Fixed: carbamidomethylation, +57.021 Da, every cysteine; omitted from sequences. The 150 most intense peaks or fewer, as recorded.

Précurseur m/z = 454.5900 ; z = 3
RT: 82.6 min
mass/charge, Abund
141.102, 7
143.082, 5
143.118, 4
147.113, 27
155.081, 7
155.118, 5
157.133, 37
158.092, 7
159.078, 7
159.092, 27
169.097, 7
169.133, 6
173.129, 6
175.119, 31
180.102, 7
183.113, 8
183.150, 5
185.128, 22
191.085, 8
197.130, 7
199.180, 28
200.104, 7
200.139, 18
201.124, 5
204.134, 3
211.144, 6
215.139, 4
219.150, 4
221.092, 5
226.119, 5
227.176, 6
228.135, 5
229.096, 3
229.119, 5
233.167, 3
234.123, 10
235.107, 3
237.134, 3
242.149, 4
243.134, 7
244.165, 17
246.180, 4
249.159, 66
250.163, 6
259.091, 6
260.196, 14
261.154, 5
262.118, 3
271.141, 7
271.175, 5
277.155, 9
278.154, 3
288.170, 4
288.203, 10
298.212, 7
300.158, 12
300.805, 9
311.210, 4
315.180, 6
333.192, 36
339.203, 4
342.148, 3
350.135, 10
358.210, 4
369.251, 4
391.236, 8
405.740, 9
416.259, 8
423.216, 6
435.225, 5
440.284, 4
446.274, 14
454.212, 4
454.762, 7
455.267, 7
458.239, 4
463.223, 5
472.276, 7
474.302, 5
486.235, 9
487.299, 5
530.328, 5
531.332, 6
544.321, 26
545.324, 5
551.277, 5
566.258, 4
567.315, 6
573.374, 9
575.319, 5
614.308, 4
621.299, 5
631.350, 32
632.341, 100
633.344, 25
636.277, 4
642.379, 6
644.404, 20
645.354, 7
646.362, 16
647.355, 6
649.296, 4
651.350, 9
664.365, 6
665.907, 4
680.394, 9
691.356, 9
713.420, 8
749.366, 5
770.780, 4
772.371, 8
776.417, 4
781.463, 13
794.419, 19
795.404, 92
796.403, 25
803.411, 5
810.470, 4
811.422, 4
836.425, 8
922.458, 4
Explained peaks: 175.12 y1 +R | 288.20 y2 +I | 416.26 y3 +Q | 487.30 y4 +A | 544.32 y5 +G | 631.35 y6 +S | 794.42 y7 +Y | 185.13 b2 +AL | 298.21 b3 +I | 369.25 b4 +A | 440.28 b5 +A | 158.09 y1-NH3 | 271.18 y2-NH3 | 776.42 y7-H2O | 157.13 a2 | 545.32 y5 13C
Sequences that fit: {"ALIAAQYSGAQIR": "99%"}
PTMs: none | Monoisotopic mass: 1360.7463 Da | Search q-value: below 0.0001 | Observed mass: 1360.748 Da | Residues the ladder does not order: A1-L2
Probable co-eluting peptide: VPAGLPDLK/2 at m/z 455.27, with 147.11 y1 | 197.13 b2 | 260.20 y2 | 472.28 y4 | 642.38 y6 | 713.42 y7 | 810.47 y8

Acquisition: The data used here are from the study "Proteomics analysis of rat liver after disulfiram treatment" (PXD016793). The sample was obtained from Rattus norvegicus. The study asks how long-term dietary disulfiram changes the liver proteome in relation to its anti-obesity effects. Male Sprague-Dawley rats were fed standard diet alone or supplemented with a low or high dose of disulfiram for 12 weeks (8 per group). Livers were analysed by label-free proteomics. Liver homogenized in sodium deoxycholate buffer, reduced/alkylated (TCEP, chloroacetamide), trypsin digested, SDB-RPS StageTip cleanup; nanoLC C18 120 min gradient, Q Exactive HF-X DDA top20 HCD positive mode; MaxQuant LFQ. Sample details: strain: Sprague-Dawley; material: liver; treatment: none (standard diet alone); dose: 0 mg/kg body weight; medium: standard diet; time: 12 weeks. enzyme=trypsin. For these spectra the fragmentation method was HCD.